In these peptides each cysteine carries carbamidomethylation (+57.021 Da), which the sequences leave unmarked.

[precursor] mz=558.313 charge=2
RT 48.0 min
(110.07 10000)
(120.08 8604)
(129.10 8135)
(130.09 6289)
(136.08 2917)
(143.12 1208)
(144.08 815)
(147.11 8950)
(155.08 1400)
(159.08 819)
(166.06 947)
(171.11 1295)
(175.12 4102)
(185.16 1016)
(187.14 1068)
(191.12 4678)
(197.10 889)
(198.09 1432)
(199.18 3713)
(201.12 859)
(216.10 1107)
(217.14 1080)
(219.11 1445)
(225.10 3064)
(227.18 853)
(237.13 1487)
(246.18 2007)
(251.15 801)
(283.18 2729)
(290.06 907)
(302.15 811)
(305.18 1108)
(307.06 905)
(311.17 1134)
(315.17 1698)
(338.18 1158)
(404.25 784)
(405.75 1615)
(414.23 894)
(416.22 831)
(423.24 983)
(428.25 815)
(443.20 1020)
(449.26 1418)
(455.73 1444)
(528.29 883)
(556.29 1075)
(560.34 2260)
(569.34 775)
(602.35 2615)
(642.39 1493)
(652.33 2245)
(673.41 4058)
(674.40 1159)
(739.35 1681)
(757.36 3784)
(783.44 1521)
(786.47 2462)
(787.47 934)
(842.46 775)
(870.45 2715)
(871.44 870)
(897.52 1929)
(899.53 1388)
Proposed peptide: AFSHLSNLVK
Confidence: 99%
Next best: n/a
Mods: none | Formula: C51H82N14O14 | Share of listed intensity explained: 57% | Bond coverage: 7 of 9 | Species: Homo sapiens | Neutral mass: 1114.611 Da
Identified fragments:
- 110.07: Imm-H
- 120.08: Imm-F
- 129.10: y1-H2O
- 130.09: y1-NH3
- 147.11: y1
- 191.12: a2
- 197.10: internal SH-CO
- 201.12: internal LS
- 219.11: b2
- 225.10: internal SH
- 246.18: y2
- 251.15: internal HL
- 315.17: internal LSN
- 338.18: internal SHL
- 405.75: y7++
- 428.25: internal LSNL
- 443.20: b4
- 449.26: y8++
- 528.29: a5
- 556.29: b5
- 560.34: y5
- 739.35: b7-H2O
- 757.36: b7
- 870.45: b8
- 897.52: y8
Another precursor seems to contribute: GGTILAPTVSAK/2 at m/z 557.83, with b3 216.10, y3 305.18, y4 404.25, y6 602.35, y8 786.47

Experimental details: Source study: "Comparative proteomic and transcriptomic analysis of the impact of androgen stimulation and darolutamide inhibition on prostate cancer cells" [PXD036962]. Source organism: Homo sapiens. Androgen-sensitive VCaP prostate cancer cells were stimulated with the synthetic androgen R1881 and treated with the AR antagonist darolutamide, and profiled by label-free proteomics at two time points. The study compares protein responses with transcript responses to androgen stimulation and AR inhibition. Recorded for this sample: strain: VCaP; material: prostate cancer cell line. The proteins had been digested by trypsin. Instrument: Q Exactive Plus, HCD.